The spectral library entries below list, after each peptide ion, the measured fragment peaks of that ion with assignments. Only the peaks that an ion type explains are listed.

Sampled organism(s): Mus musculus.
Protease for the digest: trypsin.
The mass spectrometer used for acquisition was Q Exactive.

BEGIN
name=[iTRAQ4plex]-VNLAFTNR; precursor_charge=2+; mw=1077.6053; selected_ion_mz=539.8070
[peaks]
peak 835.443 I=0.755 "y7"
peak 608.315 I=0.361 "y5"
peak 542.343 I=0.216 "b4"
peak 537.279 I=0.157 "y4"
peak 471.306 I=0.250 "b3"
peak 443.309 I=0.142 "a3"
peak 358.221 I=0.191 "b2"
peak 244.177 I=0.216 "b1"
peak 216.182 I=0.142 "a1"
peak 175.119 I=0.701 "y1"
peak 158.092 I=0.196 "y1-NH3"
peak 145.108 I=1.000 "tag ion"
peak 120.081 I=0.469 "immonium F"
END
Posterior probability: 0.99

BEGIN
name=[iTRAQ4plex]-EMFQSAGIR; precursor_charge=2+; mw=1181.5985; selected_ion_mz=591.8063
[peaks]
peak 909.455 I=1.000 "y8"
peak 895.406 I=0.168 "b7"
peak 838.389 I=0.049 "b6"
peak 820.379 I=0.085 "b6-H2O"
peak 778.421 I=0.665 "y7"
peak 767.350 I=0.108 "b5"
peak 749.341 I=0.150 "b5-H2O"
peak 680.320 I=0.217 "b4"
peak 652.326 I=0.057 "a4"
peak 631.352 I=0.402 "y6"
peak 614.326 I=0.125 "y6-NH3"
peak 613.343 I=0.111 "y6-H2O"
peak 582.796 I=0.080 "precursor-H2O++"
peak 552.261 I=0.268 "b3"
peak 524.265 I=0.204 "a3"
peak 503.294 I=0.367 "y5"
peak 486.267 I=0.086 "y5-NH3"
peak 416.261 I=0.158 "y4"
peak 407.174 I=0.065 "int MFQ"
peak 405.192 I=0.370 "b2"
peak 399.234 I=0.076 "y4-NH3"
peak 377.198 I=0.073 "a2"
peak 345.224 I=0.089 "y3"
peak 328.198 I=0.138 "y3-NH3"
peak 288.203 I=0.061 "y2"
peak 276.134 I=0.111 "int FQ"
peak 274.152 I=0.742 "b1"
peak 271.176 I=0.119 "y2-NH3"
peak 246.157 I=0.513 "a1"
peak 216.098 I=0.079 "int QS"
peak 175.119 I=0.831 "y1"
peak 158.092 I=0.197 "y1-NH3"
peak 145.108 I=0.451 "tag ion"
peak 120.081 I=0.139 "immonium F"
peak 112.087 I=0.050 "immonium R-NH3"
END
Posterior probability: 0.99